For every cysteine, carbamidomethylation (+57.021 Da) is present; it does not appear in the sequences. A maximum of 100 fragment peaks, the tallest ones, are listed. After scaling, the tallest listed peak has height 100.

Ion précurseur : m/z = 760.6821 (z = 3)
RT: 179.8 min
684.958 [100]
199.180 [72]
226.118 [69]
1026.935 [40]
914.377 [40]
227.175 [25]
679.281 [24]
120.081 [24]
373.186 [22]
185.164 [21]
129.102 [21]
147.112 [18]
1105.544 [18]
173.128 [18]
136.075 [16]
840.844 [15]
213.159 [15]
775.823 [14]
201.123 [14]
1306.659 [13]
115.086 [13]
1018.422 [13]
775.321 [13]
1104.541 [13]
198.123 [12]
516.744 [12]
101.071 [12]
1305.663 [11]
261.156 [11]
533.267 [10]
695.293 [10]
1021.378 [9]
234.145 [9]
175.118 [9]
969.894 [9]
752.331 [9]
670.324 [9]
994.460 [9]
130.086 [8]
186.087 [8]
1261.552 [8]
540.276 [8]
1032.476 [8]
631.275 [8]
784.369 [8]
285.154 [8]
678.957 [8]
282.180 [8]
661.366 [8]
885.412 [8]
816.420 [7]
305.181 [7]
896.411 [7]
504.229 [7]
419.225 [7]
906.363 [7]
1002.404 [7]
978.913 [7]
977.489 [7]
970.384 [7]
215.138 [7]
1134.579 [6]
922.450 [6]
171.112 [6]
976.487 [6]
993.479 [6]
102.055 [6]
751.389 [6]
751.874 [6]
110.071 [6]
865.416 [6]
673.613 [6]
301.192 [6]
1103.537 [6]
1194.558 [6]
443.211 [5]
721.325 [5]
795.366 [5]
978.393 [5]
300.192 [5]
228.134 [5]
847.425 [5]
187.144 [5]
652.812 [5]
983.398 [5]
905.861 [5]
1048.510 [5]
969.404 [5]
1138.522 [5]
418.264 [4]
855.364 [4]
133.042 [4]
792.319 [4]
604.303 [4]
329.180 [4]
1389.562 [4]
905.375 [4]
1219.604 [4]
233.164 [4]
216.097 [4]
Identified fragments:
immonium Q: 101.071
immonium H: 110.071
immonium F: 120.081
y1-H2O: 129.102
y1-NH3: 130.086
immonium C(cam): 133.042
y1: 147.112
a2: 199.180
int(GTG): 216.097
b2: 227.175
y3: 261.156
int(PQF): 373.186
y5: 419.225
y9^2+: 443.211
int(PQFM): 504.229
y10^2+: 516.744
y6: 533.267
y13^2+: 631.275
y7: 670.324
y19^3+: 684.958
y15^2+: 775.321
y15^2+ 13C: 775.823
y8: 784.369
int(PQFMCQ): 792.319
y16^2+: 840.844
y9: 885.412
y17-H2O^2+: 905.375
y17-NH3^2+: 905.861
y17-NH3^2+ 13C: 906.363
y17^2+: 914.377
y18-H2O^2+: 969.404
y18-NH3^2+: 969.894
y18^2+: 978.393
y19-NH3^2+: 1018.422
y19^2+: 1026.935
y10: 1032.476
y13: 1261.552
Call: IIPQFMCQGGDFTNHNGTGGK selected as M+1
Confidence: 90%
Alternatives: none
PTMs: only the fixed ones; Intensity explained: 51%; Cleavages seen: 14 of 20; Precursor neutral mass: 2279.024 Da (M+1 peak)

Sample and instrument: The specimen is from Homo sapiens. Conditions of this sample: material: primary fallopian tube epithelial cells. The digest was prepared with trypsin. Fragmentation: HCD.